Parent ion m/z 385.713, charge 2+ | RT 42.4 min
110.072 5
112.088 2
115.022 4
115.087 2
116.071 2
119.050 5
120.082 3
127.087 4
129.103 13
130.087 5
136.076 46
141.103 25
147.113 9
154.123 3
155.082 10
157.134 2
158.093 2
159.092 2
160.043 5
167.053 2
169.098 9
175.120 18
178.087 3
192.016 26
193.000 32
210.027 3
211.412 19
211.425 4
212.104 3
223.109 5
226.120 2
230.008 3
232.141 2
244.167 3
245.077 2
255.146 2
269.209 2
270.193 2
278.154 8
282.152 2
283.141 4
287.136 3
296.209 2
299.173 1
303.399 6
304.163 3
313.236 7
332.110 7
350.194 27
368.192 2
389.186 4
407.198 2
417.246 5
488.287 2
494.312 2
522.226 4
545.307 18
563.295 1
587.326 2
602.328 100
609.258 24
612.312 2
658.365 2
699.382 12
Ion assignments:
175.12: y1 +R
304.16: y2 +E
417.25: y3 +I
488.29: y4 +A
545.31: y5 +G
602.33: y6 +G
699.38: y7 +P
350.19: y7²⁺
169.10: b2 +AP
226.12: b3 +G
283.14: b4 +G
158.09: y1-NH3
287.14: y2-NH3
141.10: a2
255.15: a4
127.09: int PG-CO
155.08: int PG
212.10: int PGG
299.17: int GGAI
112.09: immonium R-NH3
First choice: APGGAIER
Estimated confidence: secure, 99%
PTMs: none; Elemental formula: C32H55N11O11; Monoisotopic mass: 769.4083 Da; Matched intensity: 47%; Bonds covered: 7 of 7; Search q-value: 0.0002; Termini: one end was not made by the enzyme; Residues whose order the peaks leave open: none

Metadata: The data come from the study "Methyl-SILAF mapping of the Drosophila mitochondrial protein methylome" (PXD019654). Taxon: Drosophila melanogaster. The study maps mitochondrial protein methylation in Drosophila larvae using stable isotope labelling of amino acids in flies (methyl-SILAF) on holidic food. These runs appear to test whether folate species contribute methyl groups to proteins: larvae were fed heavy-labelled serine and total lysates were compared with a background run. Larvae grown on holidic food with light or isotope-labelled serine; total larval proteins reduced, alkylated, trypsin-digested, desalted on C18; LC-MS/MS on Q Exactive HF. Digestion enzyme: trypsin. Dissociation method: HCD.